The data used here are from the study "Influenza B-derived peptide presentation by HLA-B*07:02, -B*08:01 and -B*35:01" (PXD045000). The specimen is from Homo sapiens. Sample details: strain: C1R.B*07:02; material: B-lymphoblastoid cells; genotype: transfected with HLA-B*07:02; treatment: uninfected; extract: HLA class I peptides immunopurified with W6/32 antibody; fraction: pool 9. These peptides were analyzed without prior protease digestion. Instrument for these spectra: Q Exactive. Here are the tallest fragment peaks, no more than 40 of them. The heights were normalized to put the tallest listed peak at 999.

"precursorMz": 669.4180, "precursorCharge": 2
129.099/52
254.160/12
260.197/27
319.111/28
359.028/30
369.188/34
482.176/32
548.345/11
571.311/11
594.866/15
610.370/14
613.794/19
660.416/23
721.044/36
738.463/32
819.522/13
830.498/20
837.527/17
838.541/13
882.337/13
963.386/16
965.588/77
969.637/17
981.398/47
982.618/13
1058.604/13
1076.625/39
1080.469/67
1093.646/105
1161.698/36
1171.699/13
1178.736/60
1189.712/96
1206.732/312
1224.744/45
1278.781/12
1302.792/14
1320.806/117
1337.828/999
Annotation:
m/z 254.16: b2+
m/z 369.19: b3+
m/z 594.87: b10-H2O++
m/z 610.37: b5+
m/z 660.42: prec-H2O++
m/z 738.46: b6+
m/z 819.52: b7-H2O+
m/z 837.53: b7+
m/z 965.59: b8+
m/z 969.64: y8+
m/z 1076.63: b9-NH3+
m/z 1093.65: b9+
m/z 1178.74: a10+
m/z 1189.71: b10-NH3+
m/z 1206.73: b10+
m/z 1337.83: prec+
Match: RPDIKKVQQLL
Estimated probability: 0.99
Alternatives: none in contention
PTMs: none; Chemical formula: C60H108N18O16; Monoisotopic mass: 1336.8191 Da; Bond coverage: 8 of 10; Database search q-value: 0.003; From protein: Interleukin-1 receptor-associated kinase 4 (IRAK4, Q9NWZ3); Order taken from the database: R1-P2, I4-K5